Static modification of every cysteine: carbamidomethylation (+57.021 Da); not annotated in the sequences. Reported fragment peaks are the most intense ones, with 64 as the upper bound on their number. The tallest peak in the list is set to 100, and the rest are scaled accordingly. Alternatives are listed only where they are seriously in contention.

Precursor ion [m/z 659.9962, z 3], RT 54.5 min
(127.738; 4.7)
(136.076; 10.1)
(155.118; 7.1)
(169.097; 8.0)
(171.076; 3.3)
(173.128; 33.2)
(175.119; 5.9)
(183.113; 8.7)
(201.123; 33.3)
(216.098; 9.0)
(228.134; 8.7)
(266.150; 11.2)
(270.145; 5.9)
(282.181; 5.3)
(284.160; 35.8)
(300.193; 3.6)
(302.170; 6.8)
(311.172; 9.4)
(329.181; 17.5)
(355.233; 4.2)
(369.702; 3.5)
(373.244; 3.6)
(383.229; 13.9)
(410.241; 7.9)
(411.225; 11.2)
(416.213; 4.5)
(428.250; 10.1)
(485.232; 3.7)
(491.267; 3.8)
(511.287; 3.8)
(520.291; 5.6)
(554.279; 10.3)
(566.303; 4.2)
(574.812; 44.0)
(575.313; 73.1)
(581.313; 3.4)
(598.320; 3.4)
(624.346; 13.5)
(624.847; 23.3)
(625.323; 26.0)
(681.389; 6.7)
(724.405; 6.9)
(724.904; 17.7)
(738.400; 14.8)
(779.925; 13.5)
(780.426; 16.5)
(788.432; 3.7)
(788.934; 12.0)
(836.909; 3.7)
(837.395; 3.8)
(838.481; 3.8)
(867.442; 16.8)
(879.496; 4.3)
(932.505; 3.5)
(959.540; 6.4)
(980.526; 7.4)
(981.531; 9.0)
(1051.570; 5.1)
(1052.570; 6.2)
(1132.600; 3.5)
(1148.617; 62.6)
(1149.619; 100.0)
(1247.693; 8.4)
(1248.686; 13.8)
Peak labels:
136.076 → Imm-Y
216.098 → a2
428.250 → y4-H2O
485.232 → b4
575.313 → y5
959.540 → y9
Likeliest peptide: QDQIENQYGTLLELGEK
Confidence in the match: 0.60
Measured neutral mass: 1976.967 Da
Apparently also in the isolation window: ISTVQSIVPALEIANQHR/3 at m/z 659.37, with y1 175.119, b2 201.123, b3 302.170, y4 554.279, y6 738.400, y7 867.442, y8 980.526, y9 1051.570, y10 1148.617, y11 1247.693

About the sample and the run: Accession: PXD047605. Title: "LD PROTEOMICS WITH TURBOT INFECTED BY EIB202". Organism of origin: Scophthalmus maximus. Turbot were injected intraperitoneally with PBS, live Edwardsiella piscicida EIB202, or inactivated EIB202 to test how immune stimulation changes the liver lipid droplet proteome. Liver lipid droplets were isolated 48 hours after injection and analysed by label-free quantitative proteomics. The sample: material: liver lipid droplets; time: 48 hours post-injection; treatment: PBS injection (control). Enzyme: trypsin. MS instrument: Q Exactive HF | fragmentation: HCD.